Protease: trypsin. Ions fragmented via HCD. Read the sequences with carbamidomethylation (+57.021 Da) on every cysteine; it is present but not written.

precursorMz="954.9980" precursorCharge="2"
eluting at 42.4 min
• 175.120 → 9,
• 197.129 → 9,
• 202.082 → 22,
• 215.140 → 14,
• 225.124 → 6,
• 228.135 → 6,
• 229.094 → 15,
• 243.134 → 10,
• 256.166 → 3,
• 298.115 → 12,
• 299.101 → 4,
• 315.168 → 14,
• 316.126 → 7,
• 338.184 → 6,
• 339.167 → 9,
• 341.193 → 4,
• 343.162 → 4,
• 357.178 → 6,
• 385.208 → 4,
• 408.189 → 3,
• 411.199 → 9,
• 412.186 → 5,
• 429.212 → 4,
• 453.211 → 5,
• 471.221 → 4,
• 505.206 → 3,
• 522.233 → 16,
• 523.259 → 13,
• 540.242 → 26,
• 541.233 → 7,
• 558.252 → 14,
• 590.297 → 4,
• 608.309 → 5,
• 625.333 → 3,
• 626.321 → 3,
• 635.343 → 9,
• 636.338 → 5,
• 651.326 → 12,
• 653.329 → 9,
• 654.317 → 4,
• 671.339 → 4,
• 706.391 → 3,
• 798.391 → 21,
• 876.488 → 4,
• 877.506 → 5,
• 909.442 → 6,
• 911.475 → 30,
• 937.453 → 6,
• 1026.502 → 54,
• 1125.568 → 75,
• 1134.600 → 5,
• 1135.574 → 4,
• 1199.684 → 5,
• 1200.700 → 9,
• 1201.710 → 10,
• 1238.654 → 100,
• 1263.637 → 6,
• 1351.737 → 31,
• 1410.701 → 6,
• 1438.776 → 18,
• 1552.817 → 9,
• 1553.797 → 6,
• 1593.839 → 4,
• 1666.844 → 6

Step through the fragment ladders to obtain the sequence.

Precursor m/z = 954.9980, charge = 2+, neutral mass = 1907.981 Da.

Take water plus a proton (19.018) as the start and read the y series from the C-terminus:
y1 175.120: +156.102 = R
y2 338.184: +163.064 = Y
y4 523.259: +185.075 = a gap, perhaps A + N, or G + Q
y5 651.326: +128.067 = Q
y6 798.391: +147.065 = F
y7 911.475: +113.084 = L/I
y8 1026.502: +115.027 = D
y9 1125.568: +99.066 = V
y10 1238.654: +113.086 = L/I
y11 1351.737: +113.083 = L/I
y12 1438.776: +87.039 = S
y13 1552.817: +114.041 = N
y14 1666.844: +114.027 = N
From the end of the y ladder to the whole peptide (MH+): 242.14 = a gap, perhaps E + L/I, or K + N

Beginning at a proton (1.007), read the b ions from the N-terminus:
b2 243.134: +242.127 = a gap, perhaps E + L/I, or K + N
b3 357.178: +114.044 = N
b4 471.221: +114.043 = N
b5 558.252: +87.031 = S
b6 671.339: +113.087 = L/I

That gives [242.127 Da]NNSLLVDLFQ[185.075 Da]YR; these steps do not settle the rest. L = Leu or Ile.

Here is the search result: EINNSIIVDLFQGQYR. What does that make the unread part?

EI weighs 242.127, for the gap of 242.127.
GQ weighs 185.080, for the gap of 185.075.
Calculated mass 1907.974 Da; observed 1907.981 Da.

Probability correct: 99%
Labelled peaks: 1238.654 is y10; 1125.568 is y9; 1026.502 is y8; 1351.737 is y11; 911.475 is y7; 540.242 is b5-H2O; 202.082 is int. NS; 798.391 is y6; 1438.776 is y12; 229.094 is int. NN; 315.168 is int. NSI; 558.252 is b5; 215.140 is a2; 523.259 is y4; 651.326 is y5; 298.115 is int. NNS-H2O; 243.134 is b2; 653.329 is b6-H2O; 1552.817 is y13; 339.167 is b3-H2O; 175.120 is y1; 541.233 is b5-NH3; 316.126 is int. NNS; 228.135 is int. IN; 338.184 is y2; 225.124 is b2-H2O; 1553.797 is b14-H2O; 357.178 is b3; 1666.844 is y14; 453.211 is b4-H2O; 671.339 is b6; 654.317 is b6-NH3; 471.221 is b4; 429.212 is int. INNS